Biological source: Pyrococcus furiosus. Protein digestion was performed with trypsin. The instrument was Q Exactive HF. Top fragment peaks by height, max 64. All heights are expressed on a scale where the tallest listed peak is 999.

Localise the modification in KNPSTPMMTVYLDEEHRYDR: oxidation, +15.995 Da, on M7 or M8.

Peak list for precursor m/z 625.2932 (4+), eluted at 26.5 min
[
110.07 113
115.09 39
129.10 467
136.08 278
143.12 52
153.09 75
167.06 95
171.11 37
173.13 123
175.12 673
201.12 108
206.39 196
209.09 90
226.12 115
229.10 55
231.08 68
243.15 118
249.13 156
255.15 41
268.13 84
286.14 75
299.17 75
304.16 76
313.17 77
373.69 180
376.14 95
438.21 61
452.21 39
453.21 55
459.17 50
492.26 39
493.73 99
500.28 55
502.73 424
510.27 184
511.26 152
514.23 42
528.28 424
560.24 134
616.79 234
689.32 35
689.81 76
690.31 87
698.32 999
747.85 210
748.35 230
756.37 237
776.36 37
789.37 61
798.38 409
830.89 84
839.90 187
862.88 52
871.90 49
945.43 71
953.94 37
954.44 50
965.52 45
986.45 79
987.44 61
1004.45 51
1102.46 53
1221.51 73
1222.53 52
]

b7 at 756.37 and y13^2 at 871.90: consistent with M8, not with M7. The answer is M8, corresponding to KNPSTPMM(ox)TVYLDEEHRYDR.

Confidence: almost certain, 99%
Marked peaks:
mz,ion
175.12,y1
453.21,y3
373.69,y5^2
438.21,y6^2
560.24,y8^2
616.79,y9^2
698.32,y10^2
798.38,y12^2
871.90,y13^2
243.15,b2
528.28,b5
313.17,b6^2
756.37,b7
452.21,b8^2
1004.45,b9
502.73,b9^2
747.85,b13^2
945.43,b16^2
1102.46,y8-NH3
689.32,y10-H2O^2
689.81,y10-NH3^2
789.37,y12-H2O^2
839.90,y13-CH4SO^2
862.88,y13-H2O^2
226.12,b2-NH3
510.27,b5-H2O
511.26,b5-NH3
304.16,b6-H2O^2
986.45,b9-H2O
493.73,b9-H2O^2
500.28,a5
229.10,internal-PM
268.13,internal-PST-H2O
286.14,internal-PST
376.14,internal-PMM(ox)
514.23,internal-PSTPM
110.07,imm H
136.08,imm Y
690.31,y10-NH3^2 13C
748.35,b13^2 13C